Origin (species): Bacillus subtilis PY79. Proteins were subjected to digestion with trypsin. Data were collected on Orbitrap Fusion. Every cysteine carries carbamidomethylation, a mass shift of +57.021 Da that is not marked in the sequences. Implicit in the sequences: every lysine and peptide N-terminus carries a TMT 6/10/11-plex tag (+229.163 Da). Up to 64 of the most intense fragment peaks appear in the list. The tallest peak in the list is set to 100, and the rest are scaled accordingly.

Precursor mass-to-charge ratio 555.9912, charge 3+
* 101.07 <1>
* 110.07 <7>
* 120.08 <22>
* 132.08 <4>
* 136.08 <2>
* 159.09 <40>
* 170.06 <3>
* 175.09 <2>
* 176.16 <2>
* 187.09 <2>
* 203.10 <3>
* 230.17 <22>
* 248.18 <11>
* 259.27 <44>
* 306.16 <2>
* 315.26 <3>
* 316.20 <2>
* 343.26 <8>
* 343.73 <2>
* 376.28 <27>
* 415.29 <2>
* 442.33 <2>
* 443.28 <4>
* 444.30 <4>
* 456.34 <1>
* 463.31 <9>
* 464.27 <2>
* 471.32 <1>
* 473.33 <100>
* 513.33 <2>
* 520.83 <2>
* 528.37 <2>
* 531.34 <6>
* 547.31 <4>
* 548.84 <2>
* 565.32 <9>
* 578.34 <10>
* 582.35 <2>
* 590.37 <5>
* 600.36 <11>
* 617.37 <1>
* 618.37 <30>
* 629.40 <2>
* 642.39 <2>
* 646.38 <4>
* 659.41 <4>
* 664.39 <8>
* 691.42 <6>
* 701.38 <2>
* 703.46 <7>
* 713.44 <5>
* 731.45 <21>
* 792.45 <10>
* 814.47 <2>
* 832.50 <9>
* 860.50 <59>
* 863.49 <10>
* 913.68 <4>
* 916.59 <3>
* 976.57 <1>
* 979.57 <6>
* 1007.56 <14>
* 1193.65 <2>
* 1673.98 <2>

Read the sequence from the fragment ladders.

Precursor: m/z 555.9912; charge: 3+; neutral mass: 1664.952 Da.

In the y series, reading runs from the C-terminus and begins at water plus a proton (19.018):
y1 376.28: +357.26 = K(+229.16)
y2 473.33: +97.05 = P
y3 659.41: +186.08 = W
Remainder from the last y ion to MH+: 1006.55 = a stretch that the mass alone does not identify

b series | from N-terminus | start H+ (1.007):
b1 343.26: +342.25 = L/I with the terminal +229.16
b2 444.30: +101.04 = T
b3 531.34: +87.04 = S
b4 618.37: +87.03 = S
b5 731.45: +113.08 = L/I
b6 860.50: +129.05 = E
b7 1007.56: +147.06 = F
b8 1193.65: +186.09 = W
Remainder from the last b ion to MH+ minus water: 454.30 = a gap that could be K(+229.16) + P

LTSSIEFWPK matches; calculated mass 1664.954 Da. The ladders do not distinguish L from I.

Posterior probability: 99%
Assignments: y2 473.33 | b6 860.50 | W immonium 159.09 | b4 618.37 | y1 376.28 | intact tag 230.17 | F immonium 120.08 | b5 731.45 | b7 1007.56 | b4-H2O 600.36 | a6 832.50 | b1 343.26 | a5 703.46 | a7 979.57 | b3 531.34 | b5-H2O 713.44 | a4 590.37 | y3 659.41 | b2 444.30 | a1 315.26 | y3-NH3 642.39 | b8 1193.65 | b3-H2O 513.33